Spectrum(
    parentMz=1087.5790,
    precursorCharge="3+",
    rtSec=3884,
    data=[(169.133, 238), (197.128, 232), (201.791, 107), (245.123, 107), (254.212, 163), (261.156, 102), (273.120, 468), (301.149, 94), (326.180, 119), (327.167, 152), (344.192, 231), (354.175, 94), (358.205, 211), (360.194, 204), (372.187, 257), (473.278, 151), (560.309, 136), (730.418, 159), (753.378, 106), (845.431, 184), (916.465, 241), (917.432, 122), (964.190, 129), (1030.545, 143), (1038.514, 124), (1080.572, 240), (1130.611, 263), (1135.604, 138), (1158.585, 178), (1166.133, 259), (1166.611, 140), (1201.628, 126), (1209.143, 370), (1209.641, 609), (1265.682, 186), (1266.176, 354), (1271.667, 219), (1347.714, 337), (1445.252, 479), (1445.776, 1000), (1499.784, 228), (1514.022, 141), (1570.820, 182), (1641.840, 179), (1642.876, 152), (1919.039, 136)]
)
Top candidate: VGSGAPVYLSAVLEYLAAEVLELAGNAARDNK [highly likely, 90%]
Mods: none
Theoretical neutral mass: 3259.7089 Da
Precursor mass error: +1.9 ppm
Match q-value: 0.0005
Order taken from the database: V1-G4, P6-Y8, S10-V12, L13-L16, E19-V20, E22-L23, G25-D30, N31-K32
Peak labels: 1209.64: y(23) 2+ isotope | 1445.25: y(27) 2+ | 273.12: int(GSGA) | 1209.14: y(23) 2+ | 1266.18: y(24) 2+ isotope | 372.19: b(5) | 916.47: y(9) | 1080.57: y(20) 2+ | 344.19: a(5) | 1499.78: y(14) | 1271.67: y(12) | 360.19: int(PVY) | 1265.68: y(24) 2+ | 845.43: y(8) | 1570.82: y(15) | 1641.84: y(16) | 1158.59: y(11) | 473.28: int(PVYL) | 560.31: int(PVYLS) | 261.16: y(2) | 301.15: b(4) | 354.18: b(5)-H2O

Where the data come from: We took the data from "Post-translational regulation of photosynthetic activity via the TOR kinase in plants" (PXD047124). Sample: Nicotiana benthamiana. Experimental condition: material: leaf. Protease for the digest: trypsin. Acquired on Q Exactive with HCD.